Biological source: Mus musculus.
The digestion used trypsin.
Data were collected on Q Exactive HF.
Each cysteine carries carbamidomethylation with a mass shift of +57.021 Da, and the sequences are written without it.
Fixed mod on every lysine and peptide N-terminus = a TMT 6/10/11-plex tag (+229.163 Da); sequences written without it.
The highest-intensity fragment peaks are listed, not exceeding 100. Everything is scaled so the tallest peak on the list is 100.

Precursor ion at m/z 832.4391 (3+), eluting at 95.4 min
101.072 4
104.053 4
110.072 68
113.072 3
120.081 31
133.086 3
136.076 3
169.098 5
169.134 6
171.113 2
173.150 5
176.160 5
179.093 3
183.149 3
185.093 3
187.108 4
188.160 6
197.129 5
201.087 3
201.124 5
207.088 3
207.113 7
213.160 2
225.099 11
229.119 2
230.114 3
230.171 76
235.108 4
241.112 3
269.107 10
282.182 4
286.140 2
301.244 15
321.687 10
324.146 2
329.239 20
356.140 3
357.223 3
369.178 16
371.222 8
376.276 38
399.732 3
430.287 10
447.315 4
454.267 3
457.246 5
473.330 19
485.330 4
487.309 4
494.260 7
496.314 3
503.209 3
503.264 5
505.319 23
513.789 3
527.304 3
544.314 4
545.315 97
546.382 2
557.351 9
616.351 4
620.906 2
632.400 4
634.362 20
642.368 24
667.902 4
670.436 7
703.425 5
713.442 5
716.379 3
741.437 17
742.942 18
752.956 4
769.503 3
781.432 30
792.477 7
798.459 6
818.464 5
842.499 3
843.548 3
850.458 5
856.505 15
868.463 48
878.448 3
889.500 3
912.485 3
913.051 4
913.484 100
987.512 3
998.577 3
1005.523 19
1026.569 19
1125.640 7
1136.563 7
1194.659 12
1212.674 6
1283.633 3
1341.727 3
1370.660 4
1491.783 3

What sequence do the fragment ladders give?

The precursor ion at m/z 832.4391 carries charge 3+, so its neutral mass is 2494.295 Da.

y series, reading in from the C-terminus, initial value water plus a proton (19.018):
y1 376.276: +357.258 = K(+229.16)
y2 505.319: +129.043 = E
y3 634.362: +129.043 = E
y4 781.432: +147.070 = F
y5 868.463: +87.031 = S
y6 1005.523: +137.060 = H
y7 1136.563: +131.040 = M
y8 1283.633: +147.070 = F
y9 1370.660: +87.027 = S
The whole peptide (MH+) lies 1124.64 above the last y ion, matching a gap, left open

Reading from the N-terminal end, the b series starts at a proton (1.007):
b1 329.239: +328.232 = V with the terminal +229.16
b2 430.287: +101.048 = T
b3 545.315: +115.028 = D
b4 642.368: +97.053 = P
b5 741.437: +99.069 = V
b6 798.459: +57.022 = G
b7 913.484: +115.025 = D
b8 1026.569: +113.085 = L/I
b9 1125.640: +99.071 = V
b10 1212.674: +87.034 = S

The spectrum matches VTDPVGDIVSFMHSFEEK, whose calculated mass is 2494.282 Da. The mass differences alone cannot distinguish L from I.

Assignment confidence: 99%
Labelled peaks: 913.484 is b(7); 545.315 is b(3); 230.171 is whole tag; 110.072 is Imm-H; 868.463 is y(5); 376.276 is y(1); 120.081 is Imm-F; 781.432 is y(4); 642.368 is b(4); 505.319 is y(2); 329.239 is b(1); 634.362 is y(3); 1026.569 is b(8); 1005.523 is y(6); 741.437 is b(5); 369.178 is int. DPVG; 301.244 is a(1); 1194.659 is b(10)-H2O; 225.099 is int. HS; 269.107 is int. MH; 430.287 is b(2); 1125.640 is b(9); 207.113 is int. SF-CO; 1136.563 is y(7); 494.260 is y(6)-H2O(2+); 169.134 is int. PV-CO; 798.459 is b(6); 1212.674 is b(10); 713.442 is a(5); 197.129 is int. PV; 503.264 is y(6)(2+); 201.124 is int. DI-CO; 850.458 is y(5)-H2O; 169.098 is int. VS-H2O; 487.309 is y(2)-H2O; 1370.660 is y(9); 104.053 is Imm-M; 616.351 is y(3)-H2O; 235.108 is int. SF; 187.108 is int. VS; 241.112 is int. MH-CO; 527.304 is b(3)-H2O; 998.577 is a(8); 987.512 is y(6)-H2O; 1341.727 is b(11)-H2O; 207.088 is int. HS-H2O; 1283.633 is y(8); 503.209 is int. SFMH; 356.140 is int. MHS; 213.160 is int. IV; 229.119 is int. DI; 286.140 is int. GDI